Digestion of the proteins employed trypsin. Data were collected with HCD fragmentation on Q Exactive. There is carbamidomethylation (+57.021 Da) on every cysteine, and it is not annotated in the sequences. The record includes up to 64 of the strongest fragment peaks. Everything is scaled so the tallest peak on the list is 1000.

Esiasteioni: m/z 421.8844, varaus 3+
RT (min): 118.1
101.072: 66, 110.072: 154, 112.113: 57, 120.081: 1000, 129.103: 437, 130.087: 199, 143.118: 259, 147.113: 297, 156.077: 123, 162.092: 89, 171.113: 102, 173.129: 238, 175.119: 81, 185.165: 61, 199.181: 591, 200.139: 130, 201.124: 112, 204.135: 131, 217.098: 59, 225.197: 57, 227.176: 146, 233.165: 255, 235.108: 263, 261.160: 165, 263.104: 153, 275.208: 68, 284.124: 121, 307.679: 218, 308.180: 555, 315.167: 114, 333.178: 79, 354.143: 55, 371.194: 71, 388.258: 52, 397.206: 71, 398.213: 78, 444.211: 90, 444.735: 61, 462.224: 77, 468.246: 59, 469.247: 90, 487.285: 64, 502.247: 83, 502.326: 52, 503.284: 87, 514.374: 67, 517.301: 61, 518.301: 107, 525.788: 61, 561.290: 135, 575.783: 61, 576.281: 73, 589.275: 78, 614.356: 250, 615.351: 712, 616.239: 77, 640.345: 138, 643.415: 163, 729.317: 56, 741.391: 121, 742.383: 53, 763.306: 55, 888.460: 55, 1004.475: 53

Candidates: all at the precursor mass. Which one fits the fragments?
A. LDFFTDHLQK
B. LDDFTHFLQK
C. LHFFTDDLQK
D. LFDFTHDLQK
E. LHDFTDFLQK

Candidate D. The counts of b and y ions that match are 8 for A, 4 for B, 5 for C, 11 for D and 4 for E.

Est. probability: 99%
Fragment annotation: y1 (147.11), y3 (388.26), y4 (503.28), y5 (640.35), y6 (741.39), y6(2+) (371.19), y7 (888.46), y7(2+) (444.74), y8(2+) (502.25), y9(2+) (575.78), b2 (261.16), y1-H2O (129.10), y1-NH3 (130.09), a2 (233.17), internal THD (354.14), immonium Q (101.07), immonium H (110.07), immonium F (120.08), y9(2+) iso1 (576.28)